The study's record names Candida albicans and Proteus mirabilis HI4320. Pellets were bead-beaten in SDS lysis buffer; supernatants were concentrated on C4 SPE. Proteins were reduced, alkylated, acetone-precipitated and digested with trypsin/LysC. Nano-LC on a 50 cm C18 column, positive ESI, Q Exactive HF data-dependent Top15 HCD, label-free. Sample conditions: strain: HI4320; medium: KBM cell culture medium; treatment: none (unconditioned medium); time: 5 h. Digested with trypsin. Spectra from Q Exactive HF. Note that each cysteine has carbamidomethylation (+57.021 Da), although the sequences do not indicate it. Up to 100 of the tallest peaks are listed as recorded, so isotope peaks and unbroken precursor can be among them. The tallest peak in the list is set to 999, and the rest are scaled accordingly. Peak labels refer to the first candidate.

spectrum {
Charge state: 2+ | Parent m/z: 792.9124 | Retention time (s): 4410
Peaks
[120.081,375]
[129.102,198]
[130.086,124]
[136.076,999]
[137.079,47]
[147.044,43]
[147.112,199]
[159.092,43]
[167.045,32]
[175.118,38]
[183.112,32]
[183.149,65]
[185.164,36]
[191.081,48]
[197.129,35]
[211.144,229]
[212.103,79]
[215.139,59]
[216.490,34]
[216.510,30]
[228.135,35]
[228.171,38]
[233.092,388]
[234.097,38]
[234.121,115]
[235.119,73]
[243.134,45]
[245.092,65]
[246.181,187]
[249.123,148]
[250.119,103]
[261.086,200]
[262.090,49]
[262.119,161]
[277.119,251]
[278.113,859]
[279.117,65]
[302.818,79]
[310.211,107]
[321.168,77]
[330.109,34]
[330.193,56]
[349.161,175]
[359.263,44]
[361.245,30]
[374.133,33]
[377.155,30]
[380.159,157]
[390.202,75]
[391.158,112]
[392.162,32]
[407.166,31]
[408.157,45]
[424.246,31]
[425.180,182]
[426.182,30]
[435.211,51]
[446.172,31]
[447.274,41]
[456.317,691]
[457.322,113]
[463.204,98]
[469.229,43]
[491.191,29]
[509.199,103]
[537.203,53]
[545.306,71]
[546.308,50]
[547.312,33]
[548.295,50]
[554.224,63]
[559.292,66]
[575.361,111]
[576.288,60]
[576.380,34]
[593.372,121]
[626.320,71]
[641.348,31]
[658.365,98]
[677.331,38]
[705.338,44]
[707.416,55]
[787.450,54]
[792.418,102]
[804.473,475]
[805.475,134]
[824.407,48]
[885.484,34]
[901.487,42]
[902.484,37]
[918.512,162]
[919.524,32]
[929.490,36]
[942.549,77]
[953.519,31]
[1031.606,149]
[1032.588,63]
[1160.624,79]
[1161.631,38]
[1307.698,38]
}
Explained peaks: [(120.08, "F immonium"), (129.10, "y1-H2O"), (130.09, "y1-NH3"), (136.08, "Y immonium"), (137.08, "Y immonium 13C"), (147.11, "y1"), (183.15, "internal-PL-CO"), (211.14, "internal-PL"), (212.10, "internal-NP"), (215.14, "internal-EL-CO"), (228.14, "internal-LN"), (228.17, "y2-H2O"), (234.12, "internal-NF-CO"), (235.12, "internal-HP"), (243.13, "internal-EL"), (246.18, "y2"), (249.12, "internal-FE-CO"), (250.12, "a2"), (261.09, "b2-NH3"), (262.09, "b2-NH3 13C"), (262.12, "internal-NF"), (277.12, "internal-FE"), (278.11, "b2"), (279.12, "b2 13C"), (310.21, "internal-PLV"), (349.16, "internal-PNH"), (359.26, "y3"), (390.20, "internal-FEL"), (391.16, "internal-NFE"), (392.16, "internal-NFE 13C"), (407.17, "b3-H2O"), (408.16, "b3-NH3"), (425.18, "b3"), (426.18, "b3 13C"), (456.32, "y4"), (457.32, "y4 13C"), (463.20, "internal-NPNH"), (537.20, "b4-NH3"), (554.22, "b4"), (593.37, "y5"), (658.37, "internal-PNHPLV"), (707.42, "y6"), (787.45, "y7-NH3"), (804.47, "y7"), (805.48, "y7 13C"), (901.49, "y8-NH3"), (902.48, "y8-NH3 13C"), (918.51, "y8"), (919.52, "y8 13C"), (1031.61, "y9"), (1160.62, "y10"), (1161.63, "y10 13C"), (1307.70, "y11")]
Likeliest peptide: YNFELNPNHPLVK - secure, 99%
Molecular formula: C74H109N19O20 | Error: +0.4 ppm | Bond coverage: 11 of 12 | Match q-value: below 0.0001 | Protein match: Chaperone protein HtpG (htpG, B4F1Q3) | Residues the ladder does not order: Y1-N2